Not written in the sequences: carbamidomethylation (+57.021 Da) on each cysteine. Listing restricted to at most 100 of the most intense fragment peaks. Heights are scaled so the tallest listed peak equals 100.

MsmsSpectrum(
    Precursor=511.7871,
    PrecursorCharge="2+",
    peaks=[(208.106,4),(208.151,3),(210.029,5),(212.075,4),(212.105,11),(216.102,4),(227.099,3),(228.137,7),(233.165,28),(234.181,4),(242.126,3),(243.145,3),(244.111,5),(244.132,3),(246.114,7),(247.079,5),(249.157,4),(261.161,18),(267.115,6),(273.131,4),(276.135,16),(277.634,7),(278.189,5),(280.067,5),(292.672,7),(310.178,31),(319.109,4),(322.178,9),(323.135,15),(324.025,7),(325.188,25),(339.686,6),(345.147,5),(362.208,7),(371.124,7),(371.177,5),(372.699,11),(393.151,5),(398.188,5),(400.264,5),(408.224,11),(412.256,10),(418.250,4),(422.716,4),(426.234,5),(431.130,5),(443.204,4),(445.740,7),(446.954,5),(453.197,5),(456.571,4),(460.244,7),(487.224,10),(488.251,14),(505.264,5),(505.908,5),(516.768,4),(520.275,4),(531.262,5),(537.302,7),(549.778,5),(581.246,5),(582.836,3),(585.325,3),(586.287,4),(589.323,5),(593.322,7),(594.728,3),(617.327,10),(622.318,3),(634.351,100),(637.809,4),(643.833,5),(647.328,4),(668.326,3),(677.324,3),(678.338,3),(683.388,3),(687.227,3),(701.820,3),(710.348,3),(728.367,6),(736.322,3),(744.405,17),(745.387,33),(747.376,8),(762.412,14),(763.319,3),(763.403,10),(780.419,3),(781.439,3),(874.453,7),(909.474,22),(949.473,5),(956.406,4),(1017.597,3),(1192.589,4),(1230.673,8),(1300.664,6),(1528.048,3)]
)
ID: IFQPNLYK
Confidence: very high
Close rivals: none
Share of listed intensity explained: 39%
Cleavages seen: 5 of 7
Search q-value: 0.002
Protein match: Cytochrome B pre-mRNA-processing protein 2 (CBP2, P03874)
Organism: Saccharomyces cerevisiae
Peaks accounted for: y(5) at 634.351, y(6)-NH3 at 745.387, y(2) at 310.178, a(2) at 233.165, int(PNL) at 325.188, y(7) at 909.474, b(2) at 261.161, int(PNLY) at 488.251, y(6) at 762.412, y(5)-NH3 at 617.327, y(4) at 537.302, y(4)-NH3 at 520.275, b(2)-H2O at 243.145

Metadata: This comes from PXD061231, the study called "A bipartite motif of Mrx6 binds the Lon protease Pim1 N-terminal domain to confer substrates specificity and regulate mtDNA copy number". The material is from Saccharomyces cerevisiae. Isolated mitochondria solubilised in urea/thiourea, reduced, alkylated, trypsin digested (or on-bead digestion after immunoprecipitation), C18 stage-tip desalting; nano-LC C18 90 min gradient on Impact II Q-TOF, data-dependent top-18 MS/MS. Sample details: material: mitochondria. Protein digestion was performed with trypsin. Acquired on impact II. Note that fragments of known charge are reported as if singly charged.